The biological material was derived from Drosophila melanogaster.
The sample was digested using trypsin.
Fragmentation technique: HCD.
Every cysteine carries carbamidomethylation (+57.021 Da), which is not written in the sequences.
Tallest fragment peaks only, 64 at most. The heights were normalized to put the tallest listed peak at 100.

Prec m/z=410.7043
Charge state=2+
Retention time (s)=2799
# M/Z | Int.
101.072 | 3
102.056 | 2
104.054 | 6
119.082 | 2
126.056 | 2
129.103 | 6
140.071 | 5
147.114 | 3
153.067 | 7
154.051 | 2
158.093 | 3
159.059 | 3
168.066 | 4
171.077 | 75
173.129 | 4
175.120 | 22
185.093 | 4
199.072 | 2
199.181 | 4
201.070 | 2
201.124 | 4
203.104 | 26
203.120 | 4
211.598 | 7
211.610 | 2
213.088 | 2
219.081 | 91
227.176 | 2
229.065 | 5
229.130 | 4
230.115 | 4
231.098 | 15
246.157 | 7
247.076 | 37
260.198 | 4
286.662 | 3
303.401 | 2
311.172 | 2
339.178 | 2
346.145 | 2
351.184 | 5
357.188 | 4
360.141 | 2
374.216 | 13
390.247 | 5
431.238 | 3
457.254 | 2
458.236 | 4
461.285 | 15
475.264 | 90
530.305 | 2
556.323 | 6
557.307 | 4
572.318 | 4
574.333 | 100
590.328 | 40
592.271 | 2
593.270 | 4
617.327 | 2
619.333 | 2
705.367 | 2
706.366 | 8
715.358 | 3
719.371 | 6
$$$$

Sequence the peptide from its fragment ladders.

Neutral precursor mass: 819.394 Da, from m/z 410.7043 at charge 2+.

We read the y series from the C-terminus, starting from water plus a proton (19.018):
y1 175.120: +156.102 = R
y2 246.157: +71.037 = A
y3 374.216: +128.059 = Q
y4 475.264: +101.048 = T
y5 574.333: +99.069 = V
y6 705.367: +131.034 = M
Final y -> MH+: 115.03 = D

b series read N-terminus first; origin at a proton (1.007):
b2 247.076: +246.069 = a gap consistent with D + M
b3 346.145: +99.069 = V

Match = DMVTQAR, mass (calc.) = 819.391 Da.

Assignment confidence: high
Peak annotations: {"101.072": "imm Q", "104.054": "imm M", "158.093": "y(1)-17", "173.129": "internal-VT-28", "175.120": "y(1)", "201.124": "internal-VT", "219.081": "a(2)", "229.065": "b(2)-18", "229.130": "y(2)-17", "230.115": "internal-TQ", "246.157": "y(2)", "247.076": "b(2)", "346.145": "b(3)", "357.188": "y(3)-17", "374.216": "y(3)", "457.254": "y(4)-18", "458.236": "y(4)-17", "475.264": "y(4)", "556.323": "y(5)-18", "557.307": "y(5)-17", "574.333": "y(5)", "705.367": "y(6)"}